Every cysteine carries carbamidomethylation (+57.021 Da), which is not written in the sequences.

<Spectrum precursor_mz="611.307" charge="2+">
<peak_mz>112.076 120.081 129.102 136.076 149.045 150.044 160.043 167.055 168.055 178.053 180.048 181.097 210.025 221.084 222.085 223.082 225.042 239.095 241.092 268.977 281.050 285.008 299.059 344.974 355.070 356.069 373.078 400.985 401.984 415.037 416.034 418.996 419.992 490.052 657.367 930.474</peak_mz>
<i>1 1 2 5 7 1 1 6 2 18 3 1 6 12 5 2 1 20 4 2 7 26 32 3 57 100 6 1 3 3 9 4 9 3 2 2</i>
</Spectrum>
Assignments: {"136.076": "imm Y", "657.367": "y7", "930.474": "y9"}
Candidate sequences:
  YQCLGLGSAPR (toss-up, 60%)
Measured neutral mass: 1220.599 Da

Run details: Digest: trypsin. Run on Orbitrap Fusion. Fragment m/z values are singly charged equivalents where a charge could be assigned, and as recorded otherwise.